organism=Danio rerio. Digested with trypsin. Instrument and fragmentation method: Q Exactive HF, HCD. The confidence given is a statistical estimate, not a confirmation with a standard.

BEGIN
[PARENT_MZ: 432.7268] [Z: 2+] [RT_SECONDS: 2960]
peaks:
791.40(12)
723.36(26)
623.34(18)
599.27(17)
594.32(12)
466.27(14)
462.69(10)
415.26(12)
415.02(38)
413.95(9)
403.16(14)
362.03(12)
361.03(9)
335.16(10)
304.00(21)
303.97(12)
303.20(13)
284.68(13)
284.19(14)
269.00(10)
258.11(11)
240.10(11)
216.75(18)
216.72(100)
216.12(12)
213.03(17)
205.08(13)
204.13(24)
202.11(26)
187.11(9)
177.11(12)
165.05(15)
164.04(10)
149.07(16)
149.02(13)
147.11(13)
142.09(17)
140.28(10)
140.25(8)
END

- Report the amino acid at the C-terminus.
  Lysine (K).

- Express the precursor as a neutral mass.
  Multiplying (m/z − 1.00728) by 2 gives a neutral mass of 863.439 Da.

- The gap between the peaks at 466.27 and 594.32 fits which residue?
  The spacing comes out at 128.05. That corresponds to glutamine (Q), residue mass 128.06.

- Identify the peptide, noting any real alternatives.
  #1 (+42.01)-VEQYVGK, 0.99

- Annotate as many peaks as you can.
  147.11 y1 +K
204.13 y2 +G
303.20 y3 +V
466.27 y4 +Y
594.32 y5 +Q
723.36 y6 +E
142.09 b1 +(+42.01)-V
187.11 y2-NH3

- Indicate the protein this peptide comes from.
  Adipocyte fatty acid-binding protein (fabp4b, Q503X5), residues 2 to 8.

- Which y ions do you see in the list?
  y1, y2, y3, y4, y5 and y6.

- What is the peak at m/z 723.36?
  m/z 723.36 is identified as y6, representing the last 6 residues (EQYVGK), charge 1+.

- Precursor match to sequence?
  From the calculated m/z, 432.7267, an error of +0.2 ppm follows.